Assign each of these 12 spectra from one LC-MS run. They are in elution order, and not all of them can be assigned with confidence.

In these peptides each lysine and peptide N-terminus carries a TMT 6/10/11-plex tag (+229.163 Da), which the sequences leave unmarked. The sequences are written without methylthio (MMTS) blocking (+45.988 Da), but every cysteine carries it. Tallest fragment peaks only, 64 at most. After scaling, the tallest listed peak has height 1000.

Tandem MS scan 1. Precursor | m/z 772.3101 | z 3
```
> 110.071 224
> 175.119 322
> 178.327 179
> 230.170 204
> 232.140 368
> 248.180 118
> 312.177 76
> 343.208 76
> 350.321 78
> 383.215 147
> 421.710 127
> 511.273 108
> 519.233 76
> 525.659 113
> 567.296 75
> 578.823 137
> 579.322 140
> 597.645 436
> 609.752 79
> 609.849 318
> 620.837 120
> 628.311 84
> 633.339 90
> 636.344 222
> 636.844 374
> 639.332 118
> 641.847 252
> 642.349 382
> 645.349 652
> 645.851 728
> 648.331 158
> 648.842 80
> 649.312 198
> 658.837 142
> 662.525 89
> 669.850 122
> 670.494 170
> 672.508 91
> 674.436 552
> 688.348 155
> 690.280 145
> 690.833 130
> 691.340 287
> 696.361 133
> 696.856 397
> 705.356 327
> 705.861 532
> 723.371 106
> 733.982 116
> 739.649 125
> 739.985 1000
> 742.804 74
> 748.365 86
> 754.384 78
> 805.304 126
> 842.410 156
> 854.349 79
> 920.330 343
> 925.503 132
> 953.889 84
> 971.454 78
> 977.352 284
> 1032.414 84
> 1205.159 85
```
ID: DDDDDDGVS[Phospho]TEHGHQAHR
Chance of being right: 60%
Competing matches: DDDDDDGVST[Phospho]EHGHQAHR 40%
Matched peaks for the first candidate: imm(H) (110.071); y1 (175.119); whole tag (230.170); y2 (312.177); y3 (383.215); y7²⁺ (421.710); y4 (511.273); y5 (648.331); y12-H3PO4²⁺ (649.312); b4 (690.280); y6 (705.356); precursor-H3PO4³⁺ (739.649); b5 (805.304); y7 (842.410); b6 (920.330); y8 (971.454); b7 (977.352)

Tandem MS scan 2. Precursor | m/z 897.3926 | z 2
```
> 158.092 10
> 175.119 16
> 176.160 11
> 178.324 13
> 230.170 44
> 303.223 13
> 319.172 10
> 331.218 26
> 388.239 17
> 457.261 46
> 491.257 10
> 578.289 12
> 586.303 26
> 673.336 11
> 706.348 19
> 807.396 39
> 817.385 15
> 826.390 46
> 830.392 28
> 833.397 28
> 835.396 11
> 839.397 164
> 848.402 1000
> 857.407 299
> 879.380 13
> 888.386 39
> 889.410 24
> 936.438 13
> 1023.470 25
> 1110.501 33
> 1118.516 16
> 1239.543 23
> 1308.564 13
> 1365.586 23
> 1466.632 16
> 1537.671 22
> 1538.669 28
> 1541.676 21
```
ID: TGSESS[Phospho]Q[Deamidated]TGASATSGR
Chance of being right: 90%
Chemical formula: C63[13C]4H114N20[15N]O34P; Precursor error: +1.5 ppm; Matched intensity: 64%; Cleavages seen: 9 of 15; Order not fixed by the main ion series: S3-S6, G9-A10, A12-T13, S14-G15
Matched peaks: y1-NH3 (158.092); y1 (175.119); whole tag (230.170); a1 (303.223); y3 (319.172); b1 (331.218); b2 (388.239); b3-H2O (457.261); y5 (491.257); y6 (578.289); b4-H2O (586.303); b5-H2O (673.336); y8 (706.348); y9 (807.396); precursor-H3PO4²⁺ (848.402); precursor-H2O²⁺ (888.386); b7-H3PO4 (889.410); y10 (936.438); b10-H3PO4 (1118.516); y14-H3PO4 (1308.564); y15-H3PO4 (1365.586)

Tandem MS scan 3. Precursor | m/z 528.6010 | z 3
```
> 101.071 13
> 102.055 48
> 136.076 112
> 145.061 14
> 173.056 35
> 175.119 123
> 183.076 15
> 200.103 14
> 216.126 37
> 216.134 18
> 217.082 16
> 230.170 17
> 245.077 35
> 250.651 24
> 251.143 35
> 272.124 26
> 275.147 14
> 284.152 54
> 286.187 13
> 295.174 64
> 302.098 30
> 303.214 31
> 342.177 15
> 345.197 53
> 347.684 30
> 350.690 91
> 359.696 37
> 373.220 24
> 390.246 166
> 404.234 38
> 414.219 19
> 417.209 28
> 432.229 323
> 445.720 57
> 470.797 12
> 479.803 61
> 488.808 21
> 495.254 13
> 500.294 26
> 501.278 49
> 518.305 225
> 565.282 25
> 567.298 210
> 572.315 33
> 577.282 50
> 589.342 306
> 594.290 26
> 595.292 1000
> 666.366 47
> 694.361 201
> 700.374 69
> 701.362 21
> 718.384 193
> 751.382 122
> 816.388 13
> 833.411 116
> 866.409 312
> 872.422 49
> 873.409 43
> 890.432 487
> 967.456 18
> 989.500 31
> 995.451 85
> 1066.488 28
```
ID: not identified

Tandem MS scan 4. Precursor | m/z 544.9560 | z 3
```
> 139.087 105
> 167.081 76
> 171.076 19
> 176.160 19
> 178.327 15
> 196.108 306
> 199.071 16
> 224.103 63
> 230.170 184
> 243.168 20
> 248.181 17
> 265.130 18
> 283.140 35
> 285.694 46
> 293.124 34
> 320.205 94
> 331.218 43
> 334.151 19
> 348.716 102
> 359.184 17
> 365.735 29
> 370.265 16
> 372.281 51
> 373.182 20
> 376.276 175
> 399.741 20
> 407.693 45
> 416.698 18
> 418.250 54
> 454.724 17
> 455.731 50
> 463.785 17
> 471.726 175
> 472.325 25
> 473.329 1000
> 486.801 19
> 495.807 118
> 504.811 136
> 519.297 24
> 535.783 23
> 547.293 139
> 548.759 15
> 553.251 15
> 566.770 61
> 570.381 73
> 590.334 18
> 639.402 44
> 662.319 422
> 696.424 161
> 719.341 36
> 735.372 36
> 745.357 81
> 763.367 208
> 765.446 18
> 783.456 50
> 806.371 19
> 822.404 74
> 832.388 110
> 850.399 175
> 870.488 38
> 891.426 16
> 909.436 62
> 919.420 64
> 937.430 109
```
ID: TSEDTSSGS[Dehydrated]PPK
Chance of being right: 90%
Chemical formula: C63[13C]8H115N15[15N]2O26; Precursor error: +3.3 ppm; Matched intensity: 72%; Cleavages seen: 11 of 11; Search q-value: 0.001; Order not fixed by the main ion series: none
Matched peaks: internal S[Dehydrated]P-CO (139.087); internal S[Dehydrated]P (167.081); internal GS[Dehydrated]P (224.103); whole tag (230.170); y3²⁺ (285.694); y4²⁺ (320.205); b1 (331.218); y5²⁺ (348.716); y1 (376.276); b2 (418.250); y2 (473.329); a3 (519.297); b3 (547.293); y3 (570.381); y4 (639.402); b4 (662.319); y5 (696.424); a5 (735.372); b5-H2O (745.357); b5 (763.367); y6-H2O (765.446); y6 (783.456); a6 (822.404); b6-H2O (832.388); b6 (850.399); y7 (870.488); a7 (909.436); b7-H2O (919.420); b7 (937.430)

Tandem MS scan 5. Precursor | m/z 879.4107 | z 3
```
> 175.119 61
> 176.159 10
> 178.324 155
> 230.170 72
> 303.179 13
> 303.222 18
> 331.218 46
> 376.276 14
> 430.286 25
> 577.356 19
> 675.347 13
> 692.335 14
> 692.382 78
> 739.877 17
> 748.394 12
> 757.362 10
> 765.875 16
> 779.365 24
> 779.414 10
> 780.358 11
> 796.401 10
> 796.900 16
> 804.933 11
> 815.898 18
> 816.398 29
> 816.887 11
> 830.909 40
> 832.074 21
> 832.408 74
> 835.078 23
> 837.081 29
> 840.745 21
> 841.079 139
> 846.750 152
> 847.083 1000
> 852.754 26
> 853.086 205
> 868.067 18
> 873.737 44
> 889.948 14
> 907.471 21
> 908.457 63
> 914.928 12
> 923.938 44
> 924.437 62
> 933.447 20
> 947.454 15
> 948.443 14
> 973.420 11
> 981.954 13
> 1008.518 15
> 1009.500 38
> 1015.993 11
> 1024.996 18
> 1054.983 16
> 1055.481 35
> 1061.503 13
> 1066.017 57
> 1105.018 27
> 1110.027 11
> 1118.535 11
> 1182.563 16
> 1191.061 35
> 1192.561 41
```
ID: TVFN[Deamidated]SETPS[Phospho]RQNSVSSNTSQR
Chance of being right: 90%
Chemical formula: C101[13C]4H172N32[15N]O44P; Precursor error: +0.9 ppm; Matched intensity: 31%; Cleavages seen: 11 of 20; Order not fixed by the main ion series: P8-V14, S16-S19
Matched peaks: y1 (175.119); whole tag (230.170); y2 (303.179); a1 (303.222); b1 (331.218); b2 (430.286); b3 (577.356); y6 (692.335); b4 (692.382); y7 (779.365); b5 (779.414); y15-H3PO4²⁺ (815.898); y15-H3PO4²⁺ iso1 (816.398); b13-H3PO4²⁺ (830.909); precursor-H3PO4³⁺ (846.750); precursor-NH3³⁺ (873.737); b6 (908.457); y17-H3PO4²⁺ (923.938); y17-H3PO4²⁺ iso1 (924.437); y9-H2O (947.454); y9-NH3 (948.443); b7 (1009.500); y19-H3PO4²⁺ (1054.983); y19-H3PO4²⁺ iso1 (1055.481); y10-H2O (1061.503); b19-H3PO4²⁺ (1118.535); b20-H3PO4²⁺ (1182.563)

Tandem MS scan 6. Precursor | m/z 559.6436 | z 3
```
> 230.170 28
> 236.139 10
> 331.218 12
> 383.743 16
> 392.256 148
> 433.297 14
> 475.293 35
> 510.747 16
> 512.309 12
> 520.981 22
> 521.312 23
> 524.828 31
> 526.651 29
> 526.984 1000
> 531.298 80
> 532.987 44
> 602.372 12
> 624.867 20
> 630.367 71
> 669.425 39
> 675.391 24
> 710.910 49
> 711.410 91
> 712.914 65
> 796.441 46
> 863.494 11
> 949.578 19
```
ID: TAQVPS[Phospho]PPRGK as its M+1 isotope
Chance of being right: 70%
Matched peaks: whole tag (230.170); b1 (331.218); y5-NH3²⁺ (383.743); y5²⁺ (392.256); y2 (433.297); y7-H3PO4²⁺ (475.293); b3-H2O (512.309); y8-H3PO4²⁺ (524.828); precursor-H3PO4³⁺ (526.651); precursor-H3PO4³⁺ iso1 (526.984); y4-NH3 (669.425); y7-H3PO4 (949.578)

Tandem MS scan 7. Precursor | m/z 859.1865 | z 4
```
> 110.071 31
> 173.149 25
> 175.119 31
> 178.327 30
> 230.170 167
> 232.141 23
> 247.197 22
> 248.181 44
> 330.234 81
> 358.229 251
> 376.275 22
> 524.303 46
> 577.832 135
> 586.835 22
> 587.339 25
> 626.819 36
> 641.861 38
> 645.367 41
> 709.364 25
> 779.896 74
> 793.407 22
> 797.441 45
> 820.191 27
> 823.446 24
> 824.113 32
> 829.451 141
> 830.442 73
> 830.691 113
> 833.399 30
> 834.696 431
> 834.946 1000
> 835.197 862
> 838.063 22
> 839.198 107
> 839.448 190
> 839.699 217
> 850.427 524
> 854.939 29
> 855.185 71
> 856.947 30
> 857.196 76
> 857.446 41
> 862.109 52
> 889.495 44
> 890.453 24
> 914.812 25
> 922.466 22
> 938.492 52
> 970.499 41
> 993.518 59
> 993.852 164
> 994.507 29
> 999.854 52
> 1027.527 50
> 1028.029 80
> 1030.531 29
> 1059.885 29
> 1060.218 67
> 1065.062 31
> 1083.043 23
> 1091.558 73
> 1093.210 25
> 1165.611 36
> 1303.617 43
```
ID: QPS[Phospho]ASKDQPLAVDRVPGPSN[Deamidated]GPQHAQGR
Chance of being right: 90%
Chemical formula: C137[13C]8H236N43[15N]2O49P; Precursor error: -4.0 ppm; Matched intensity: 69%; Cleavages seen: 10 of 27; Order not fixed by the main ion series: P2-D7, P9-L10, A11-D13, R14-V15, P16-N20, P22-Q26
Matched peaks: imm(H) (110.071); y1 (175.119); whole tag (230.170); y2 (232.141); a1 (330.234); b1 (358.229); b3-H3PO4 (524.303); b7-H3PO4²⁺ (577.832); b7²⁺ (626.819); b8-H3PO4²⁺ (641.861); y15²⁺ (779.896); y7 (793.407); y8-NH3 (833.399); precursor-H3PO4⁴⁺ (834.696); precursor-H3PO4⁴⁺ iso1 (834.946); precursor-H3PO4⁴⁺ iso2 (835.197); y8 (850.427); precursor-NH3⁴⁺ (854.939); precursor-NH3⁴⁺ iso1 (855.185); b20³⁺ (862.109); b13-H3PO4²⁺ (889.495); y18²⁺ (922.466); b13²⁺ (938.492); y19-NH3²⁺ (970.499); y20²⁺ (1027.527); y20²⁺ iso1 (1028.029); y21-NH3²⁺ (1083.043); y21²⁺ (1091.558); y13 (1303.617)

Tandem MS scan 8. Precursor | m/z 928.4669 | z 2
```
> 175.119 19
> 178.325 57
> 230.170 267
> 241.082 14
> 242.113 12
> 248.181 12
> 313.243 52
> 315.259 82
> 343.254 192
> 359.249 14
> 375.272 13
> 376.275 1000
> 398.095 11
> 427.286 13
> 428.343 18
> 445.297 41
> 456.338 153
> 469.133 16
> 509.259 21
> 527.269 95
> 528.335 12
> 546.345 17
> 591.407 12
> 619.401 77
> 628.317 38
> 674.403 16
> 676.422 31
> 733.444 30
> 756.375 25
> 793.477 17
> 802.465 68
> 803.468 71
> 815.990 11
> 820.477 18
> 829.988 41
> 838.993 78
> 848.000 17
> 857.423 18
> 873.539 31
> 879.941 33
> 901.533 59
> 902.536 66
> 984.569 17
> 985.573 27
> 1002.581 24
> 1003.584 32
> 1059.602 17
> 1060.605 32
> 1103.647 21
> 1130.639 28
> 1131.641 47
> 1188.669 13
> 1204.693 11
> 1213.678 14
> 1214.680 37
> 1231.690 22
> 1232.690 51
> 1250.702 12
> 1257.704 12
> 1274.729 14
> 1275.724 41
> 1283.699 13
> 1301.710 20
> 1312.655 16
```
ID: IIYGGSVT[Phospho]GATCK as its M+2 isotope
Chance of being right: 55%
Competing matches: IIYGGS[Phospho]VTGATCK as its M+2 isotope 30%
Matched peaks for the first candidate: whole tag (230.170); a1 (315.259); b1 (343.254); y1-NH3 (359.249); y1 (376.275); a2 (428.343); b2 (456.338); a3 (591.407); b3 (619.401); b4 (676.422); b5 (733.444); b6-H2O (802.465); b6-H2O iso1 (803.468); b6 (820.477); b7-H2O (901.533); b7-H2O iso1 (902.536); b8-H3PO4 (1002.581); b8-H3PO4 iso1 (1003.584); b9-H3PO4 (1059.602); b9-H3PO4 iso1 (1060.605); b10-H3PO4 (1130.639); b10-H3PO4 iso1 (1131.641); b11-H3PO4 (1231.690); b11-H3PO4 iso1 (1232.690)

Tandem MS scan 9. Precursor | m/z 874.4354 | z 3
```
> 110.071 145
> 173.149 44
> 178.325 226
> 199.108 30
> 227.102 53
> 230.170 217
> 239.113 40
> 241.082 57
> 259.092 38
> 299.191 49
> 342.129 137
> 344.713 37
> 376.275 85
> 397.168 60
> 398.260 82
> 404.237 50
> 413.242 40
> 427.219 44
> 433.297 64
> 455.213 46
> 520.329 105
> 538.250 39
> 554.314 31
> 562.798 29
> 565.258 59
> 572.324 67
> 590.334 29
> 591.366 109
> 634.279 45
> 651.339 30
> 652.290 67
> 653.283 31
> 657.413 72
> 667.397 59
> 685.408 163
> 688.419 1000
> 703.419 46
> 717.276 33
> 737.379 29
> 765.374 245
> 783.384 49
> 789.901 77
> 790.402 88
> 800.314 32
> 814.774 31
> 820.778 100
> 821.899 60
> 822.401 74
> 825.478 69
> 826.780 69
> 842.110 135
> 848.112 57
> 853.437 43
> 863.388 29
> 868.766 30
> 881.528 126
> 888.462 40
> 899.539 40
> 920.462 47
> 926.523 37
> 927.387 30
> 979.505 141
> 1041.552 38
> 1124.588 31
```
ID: S[Phospho]VSSIPVPQ[Deamidated]DIM[Oxidation]DTHPASGK
Chance of being right: 85%
Chemical formula: C104[13C]8H184N25[15N]2O40PS; Precursor error: -0.7 ppm; Matched intensity: 72%; Cleavages seen: 12 of 19; Order not fixed by the main ion series: V2-I5, P6-V7, P8-D10, I11-M12
Matched peaks: imm(H) (110.071); internal PQ[Deamidated]-CO (199.108); internal PQ[Deamidated] (227.102); whole tag (230.170); internal TH (239.113); internal PQ[Deamidated]D (342.129); y5²⁺ (344.713); y1 (376.275); b1 (397.168); b2-H3PO4 (398.260); y6-H2O²⁺ (404.237); y6²⁺ (413.242); y2 (433.297); internal PQ[Deamidated]DI (455.213); y3 (520.329); internal PVPQ[Deamidated]D (538.250); b3-H2O (565.258); b4-H3PO4 (572.324); y4 (591.366); y10²⁺ (651.339); b4-H2O (652.290); b5-H3PO4 (685.408); y5 (688.419); internal PQ[Deamidated]DIM[Oxidation]D (717.276); b5-H2O (765.374); b5 (783.384); y13-CH4SO²⁺ (789.901); y13-CH4SO²⁺ iso1 (790.402); y13²⁺ (821.899); y13²⁺ iso1 (822.401); y6 (825.478); precursor-NH3³⁺ (868.766); b7-H3PO4 (881.528); y7 (926.523); b7 (979.505); y8 (1041.552); y9-CH4SO (1124.588)

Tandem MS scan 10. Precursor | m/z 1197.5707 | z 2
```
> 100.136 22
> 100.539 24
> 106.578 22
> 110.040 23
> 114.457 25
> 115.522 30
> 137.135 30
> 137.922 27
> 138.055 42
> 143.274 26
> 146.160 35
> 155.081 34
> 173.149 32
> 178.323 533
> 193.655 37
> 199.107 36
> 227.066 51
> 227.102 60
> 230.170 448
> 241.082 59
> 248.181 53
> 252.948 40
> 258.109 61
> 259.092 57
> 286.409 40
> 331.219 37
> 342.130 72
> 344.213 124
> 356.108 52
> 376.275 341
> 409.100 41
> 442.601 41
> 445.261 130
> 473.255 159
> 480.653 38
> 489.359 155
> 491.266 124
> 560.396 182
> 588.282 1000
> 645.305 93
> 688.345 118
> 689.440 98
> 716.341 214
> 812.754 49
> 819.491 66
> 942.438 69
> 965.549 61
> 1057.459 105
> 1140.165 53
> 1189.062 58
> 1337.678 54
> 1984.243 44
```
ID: NEN[Deamidated]GAPEDEENFEEAIK
Chance of being right: 99%
Chemical formula: C96[13C]8H158N22[15N]2O40; Precursor error: -0.3 ppm; Matched intensity: 68%; Cleavages seen: 12 of 16; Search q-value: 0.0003; Order not fixed by the main ion series: P6-E7, E9-N11, F12-E13
Matched peaks: internal PE-CO (199.107); internal PE (227.102); whole tag (230.170); internal EE-H2O (241.082); internal EE (259.092); internal PED (342.130); b1 (344.213); y1 (376.275); a2 (445.261); b2 (473.255); y2 (489.359); y3 (560.396); b3 (588.282); b4 (645.305); a5 (688.345); y4 (689.440); b5 (716.341); b7 (942.438); y6 (965.549); b8 (1057.459); precursor-NH3²⁺ (1189.062); y9 (1337.678)

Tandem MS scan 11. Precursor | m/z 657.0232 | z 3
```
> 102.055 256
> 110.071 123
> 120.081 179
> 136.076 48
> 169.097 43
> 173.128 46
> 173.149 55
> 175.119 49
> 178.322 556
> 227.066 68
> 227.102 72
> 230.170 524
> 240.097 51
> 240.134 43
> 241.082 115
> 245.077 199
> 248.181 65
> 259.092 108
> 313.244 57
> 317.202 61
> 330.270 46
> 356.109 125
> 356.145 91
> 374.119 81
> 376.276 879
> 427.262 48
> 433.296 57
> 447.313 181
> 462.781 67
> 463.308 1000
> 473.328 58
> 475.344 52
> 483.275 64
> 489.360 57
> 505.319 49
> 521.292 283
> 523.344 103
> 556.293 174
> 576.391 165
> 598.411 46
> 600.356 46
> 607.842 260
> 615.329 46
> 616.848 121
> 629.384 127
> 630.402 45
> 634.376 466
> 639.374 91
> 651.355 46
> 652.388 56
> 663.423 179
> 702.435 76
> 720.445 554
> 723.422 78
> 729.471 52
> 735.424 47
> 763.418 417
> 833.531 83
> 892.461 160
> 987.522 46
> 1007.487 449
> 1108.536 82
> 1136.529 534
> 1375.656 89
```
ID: SGFIEEDELGSSLK
Chance of being right: 75%
Matched peaks: imm(E) (102.055); imm(F) (120.081); internal ED-H2O (227.066); whole tag (230.170); internal EE-H2O (241.082); internal ED (245.077); internal EE (259.092); b1 (317.202); internal EED-H2O (356.109); internal EED (374.119); y1 (376.276); y2 (489.360); b3 (521.292); y3 (576.391); b4 (634.376); y4 (663.423); y5-H2O (702.435); y5 (720.445); a5 (735.424); b5 (763.418); y6 (833.531); b6 (892.461); b7 (1007.487); a8 (1108.536); b8 (1136.529); b11-H2O (1375.656)

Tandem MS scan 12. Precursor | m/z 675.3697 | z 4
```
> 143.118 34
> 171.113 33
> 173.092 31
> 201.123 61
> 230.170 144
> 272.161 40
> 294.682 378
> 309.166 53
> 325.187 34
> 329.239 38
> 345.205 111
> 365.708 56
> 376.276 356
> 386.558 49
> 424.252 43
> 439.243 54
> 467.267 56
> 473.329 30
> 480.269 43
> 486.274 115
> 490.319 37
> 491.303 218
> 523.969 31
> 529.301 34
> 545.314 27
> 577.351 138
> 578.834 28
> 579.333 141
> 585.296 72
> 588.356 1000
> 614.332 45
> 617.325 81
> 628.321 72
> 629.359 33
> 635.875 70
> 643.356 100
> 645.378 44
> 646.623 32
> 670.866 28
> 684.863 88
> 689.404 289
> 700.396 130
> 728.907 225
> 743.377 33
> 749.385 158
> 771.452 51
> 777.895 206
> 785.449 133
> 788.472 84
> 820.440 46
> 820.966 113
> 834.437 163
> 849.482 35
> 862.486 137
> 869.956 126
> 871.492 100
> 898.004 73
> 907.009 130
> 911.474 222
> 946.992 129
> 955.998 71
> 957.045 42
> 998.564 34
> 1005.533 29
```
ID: VSES[Phospho]EGKLEGLATAVTPN[Deamidated]K
Chance of being right: 90%
Chemical formula: C106[13C]12H200N24[15N]3O41P; Precursor error: +1.9 ppm; Matched intensity: 78%; Cleavages seen: 13 of 18; Order not fixed by the main ion series: S2-E3, S4-K7, T13-A14
Matched peaks: internal GL-CO (143.118); internal GL (171.113); internal AT (173.092); internal VT (201.123); whole tag (230.170); internal TAV (272.161); y3²⁺ (294.682); b1 (329.239); y4²⁺ (345.205); y1 (376.276); y2 (491.303); b3 (545.314); b7-H3PO4²⁺ (579.333); y3 (588.356); b4-H3PO4 (614.332); b7²⁺ (628.321); b8-H3PO4²⁺ (635.875); precursor-H2O⁴⁺ (670.866); b8²⁺ (684.863); y4 (689.404); b9-H3PO4²⁺ (700.396); b10-H3PO4²⁺ (728.907); b5-H3PO4 (743.377); b9²⁺ (749.385); y5-NH3 (771.452); b10²⁺ (777.895); b11-H3PO4²⁺ (785.449); y5 (788.472); b12-H3PO4²⁺ (820.966); b11²⁺ (834.437); b12²⁺ (869.956); b13-H3PO4²⁺ (871.492); b14-H3PO4²⁺ (907.009); b13-H2O²⁺ (911.474); b14-H2O²⁺ (946.992); b14²⁺ (955.998); b15²⁺ (1005.533)

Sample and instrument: The sample material stems from Mus musculus. The sample: strain: C57BL/6J; material: quadriceps muscle; extract: TiO2 phosphopeptide enrichment (acetyl-lysine flow-through); sex: male; mixed groups: young, aged, aged + Corylin, pooled reference. Proteins were proteolysed with trypsin. Acquisition was done on Orbitrap Fusion Lumos.